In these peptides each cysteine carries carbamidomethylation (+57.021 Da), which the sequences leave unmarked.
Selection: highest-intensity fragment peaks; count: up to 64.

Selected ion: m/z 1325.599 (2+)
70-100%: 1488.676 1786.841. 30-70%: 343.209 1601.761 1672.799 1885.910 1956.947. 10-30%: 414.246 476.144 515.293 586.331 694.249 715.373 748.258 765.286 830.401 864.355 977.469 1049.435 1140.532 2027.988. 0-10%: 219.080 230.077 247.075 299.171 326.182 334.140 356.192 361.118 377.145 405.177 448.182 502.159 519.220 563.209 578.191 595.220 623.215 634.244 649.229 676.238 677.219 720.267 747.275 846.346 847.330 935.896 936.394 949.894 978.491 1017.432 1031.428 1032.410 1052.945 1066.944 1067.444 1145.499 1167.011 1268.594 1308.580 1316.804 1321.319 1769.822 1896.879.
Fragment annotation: y3 +PAR (343.209); y4 +A (414.246); y5 +T (515.293); y6 +A (586.331); y7 +E (715.373); y8 +D (830.401); y9 +F (977.469); y10 +Y (1140.532); y11 +Q (1268.594); y13 +YG (1488.676); y14 +I (1601.761); y15 +A (1672.799); y16 +N (1786.841); y17 +V (1885.910); y18 +A (1956.947); y19 +A (2027.988); b2 +DM (247.075); b3 +N (361.118); b4 +D (476.144); b5 +F (623.215); b6 +A (694.249); b7 +A (765.286); b8 +V (864.355); b10 +NA (1049.435); y3-NH3 (326.182); y16-NH3 (1769.822); b6-H2O (676.238); b6-NH3 (677.219); b7-H2O (747.275); b7-NH3 (748.258); b8-H2O (846.346); b8-NH3 (847.330); b10-H2O (1031.428); b10-NH3 (1032.410); b11-NH3 (1145.499); a2 (219.080); a5 (595.220); internal ND (230.077); internal NAI (299.171); internal DFA (334.140); internal AAVN (356.192); internal NDF (377.145); internal DFAA (405.177); internal NDFA (448.182)
Suggested sequence: DMNDFAAVNAIYGQYFDEATAPAR, probability 99%
Mods: none | Formula: C117H168N30O39S | Calculated mass: 2649.1806 Da | Intensity explained: 89% | Bond coverage: 19 of 23 | Source protein: RutC family protein slr0709 (slr0709, P52761) | Protein positions: 83-106 | Protein's organism: Synechocystis sp. | Neutral mass: 2649.183 Da | Order not fixed by the main ion series: D1-M2, Y12-G13, P22-R24

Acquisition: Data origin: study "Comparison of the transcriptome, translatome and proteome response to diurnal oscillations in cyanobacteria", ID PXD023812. The analysed material came from Synechocystis sp. PCC 6803 substr. GT-I. Sample details: strain: PCC 6803 substrain GT-I; material: cells; medium: BG-11; setting: turbidostat photobioreactor, artificial day-night light regime, 7% CO2. Proteins were proteolysed with trypsin. These are HCD spectra acquired on Q Exactive HF.